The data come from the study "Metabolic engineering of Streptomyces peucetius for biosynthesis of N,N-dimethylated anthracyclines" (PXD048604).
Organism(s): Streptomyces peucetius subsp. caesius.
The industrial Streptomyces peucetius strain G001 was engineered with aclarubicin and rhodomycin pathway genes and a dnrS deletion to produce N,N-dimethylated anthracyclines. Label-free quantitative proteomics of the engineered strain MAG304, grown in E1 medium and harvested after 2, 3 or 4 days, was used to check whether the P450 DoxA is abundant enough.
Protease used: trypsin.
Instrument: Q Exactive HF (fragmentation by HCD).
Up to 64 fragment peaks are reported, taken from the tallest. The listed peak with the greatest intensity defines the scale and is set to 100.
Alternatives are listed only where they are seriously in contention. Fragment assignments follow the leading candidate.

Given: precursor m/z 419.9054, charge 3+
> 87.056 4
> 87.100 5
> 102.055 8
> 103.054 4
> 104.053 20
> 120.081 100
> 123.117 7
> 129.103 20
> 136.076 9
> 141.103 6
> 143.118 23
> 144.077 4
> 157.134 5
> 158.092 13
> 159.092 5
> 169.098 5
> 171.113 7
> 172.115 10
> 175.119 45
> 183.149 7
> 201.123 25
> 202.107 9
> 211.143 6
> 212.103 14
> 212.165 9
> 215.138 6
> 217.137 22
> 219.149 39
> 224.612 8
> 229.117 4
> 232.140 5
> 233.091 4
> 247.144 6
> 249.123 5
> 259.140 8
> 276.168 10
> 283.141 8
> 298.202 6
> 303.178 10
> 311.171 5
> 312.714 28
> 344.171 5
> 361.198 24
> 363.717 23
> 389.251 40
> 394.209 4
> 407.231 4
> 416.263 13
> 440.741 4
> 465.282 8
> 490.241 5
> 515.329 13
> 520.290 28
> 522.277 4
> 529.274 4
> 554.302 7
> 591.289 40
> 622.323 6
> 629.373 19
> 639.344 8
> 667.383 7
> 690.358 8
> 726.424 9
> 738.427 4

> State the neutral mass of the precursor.
Evaluating 3 × (m/z − 1.00728) gives 1256.694 Da.

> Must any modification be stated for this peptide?
No modification to report.

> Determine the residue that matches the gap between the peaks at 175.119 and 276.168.
The gap equals 101.049 and corresponds to threonine (T), which has a residue mass of 101.048.

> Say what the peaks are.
[(175.119, "y1+ +R"), (276.168, "y2+ +T"), (389.251, "y3+ +L"), (520.290, "y4+ +M"), (229.117, "b2+ +DI"), (639.344, "b6+"), (738.427, "b7+ +V"), (158.092, "y1-NH3+"), (259.140, "y2-NH3+"), (394.209, "y7-NH3++"), (622.323, "b6-NH3+"), (311.171, "b6-H2O++"), (361.198, "b7-NH3++"), (201.123, "a2+"), (283.141, "internal PAN"), (87.056, "N immonium"), (104.053, "M immonium")]

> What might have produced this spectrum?
DIKPANVMLTR, almost certain